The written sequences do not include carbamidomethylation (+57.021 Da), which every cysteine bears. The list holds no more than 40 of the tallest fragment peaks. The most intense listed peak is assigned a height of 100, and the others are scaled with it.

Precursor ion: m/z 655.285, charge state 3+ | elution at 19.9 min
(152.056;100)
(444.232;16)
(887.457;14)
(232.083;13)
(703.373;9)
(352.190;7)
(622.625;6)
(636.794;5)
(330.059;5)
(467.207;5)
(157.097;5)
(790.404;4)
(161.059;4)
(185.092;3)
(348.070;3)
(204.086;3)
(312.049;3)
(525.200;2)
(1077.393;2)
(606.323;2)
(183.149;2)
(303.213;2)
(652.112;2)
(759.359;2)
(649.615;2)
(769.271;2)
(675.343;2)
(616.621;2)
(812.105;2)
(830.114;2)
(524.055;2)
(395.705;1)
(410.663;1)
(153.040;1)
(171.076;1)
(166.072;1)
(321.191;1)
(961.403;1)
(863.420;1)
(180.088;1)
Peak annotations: b2-H3PO4 (171.076), y2 (303.213), y6(2+) (352.190), y7(2+) (395.705), y8(2+) (444.232), y5 (606.323), prec-H3PO4(3+) (622.625), prec-NH3(3+) (649.615), y6 (703.373), b7-H3PO4 (769.271), y7 (790.404), y8 (887.457), b9 (1077.393)
Leading candidate: TS[+79.9663]SKESS[+79.9663]PIPSPTSDRK - very low, 30%; or T[+79.9663]SSKESS[+79.9663]PIPSPTSDRK - very low, 15%; or TS[+79.9663]SKES[+79.9663]SPIPSPTSDRK - very low, 10%; or TSS[+79.9663]KESS[+79.9663]PIPSPTSDRK - very low, 10%; or other - very low, 35%
The doubt is over which residue is modified.

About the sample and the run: Enzyme used for proteolysis: trypsin. MS/MS fragmentation: HCD.